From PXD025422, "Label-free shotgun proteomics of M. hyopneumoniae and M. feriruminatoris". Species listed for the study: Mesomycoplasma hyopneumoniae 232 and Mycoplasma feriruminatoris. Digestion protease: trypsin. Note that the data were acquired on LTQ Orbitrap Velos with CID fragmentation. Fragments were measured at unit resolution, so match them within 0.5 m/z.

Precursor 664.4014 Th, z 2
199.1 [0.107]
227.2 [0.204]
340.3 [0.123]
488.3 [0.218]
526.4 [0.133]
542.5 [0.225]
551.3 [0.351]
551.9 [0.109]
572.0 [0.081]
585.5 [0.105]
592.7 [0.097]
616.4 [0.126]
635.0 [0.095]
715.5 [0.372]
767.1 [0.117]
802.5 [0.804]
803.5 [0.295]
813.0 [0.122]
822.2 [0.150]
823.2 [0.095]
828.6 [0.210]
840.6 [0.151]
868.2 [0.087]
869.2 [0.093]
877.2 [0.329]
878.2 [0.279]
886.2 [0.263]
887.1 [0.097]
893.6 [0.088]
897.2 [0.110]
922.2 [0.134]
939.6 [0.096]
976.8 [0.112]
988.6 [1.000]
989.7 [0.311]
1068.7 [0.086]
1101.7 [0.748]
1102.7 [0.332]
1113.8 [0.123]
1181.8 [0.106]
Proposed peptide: ILIWSNIVELK
Probability: 99%
Mods: none
Explained intensity: 66%
Backbone bonds with an ion: 8 of 10
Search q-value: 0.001
From protein: Protein translocase subunit SecF (secD, Q601R2)
Protein positions: 213-223
Species: Mesomycoplasma hyopneumoniae
Order not shown by the fragments: N6-I7
Fragment matches:
y8: 988.6
y7: 802.5
y9: 1101.7
y6: 715.5
y9^2: 551.3
y9 iso1: 1102.7
y8 iso1: 989.7
y7 iso1: 803.5
y9-H2O^2: 542.5
y4: 488.3
b2: 227.2
b7: 840.6
b4: 526.4
b3: 340.3
a2: 199.1
b10: 1181.8
a5: 585.5
b8: 939.6
b9: 1068.7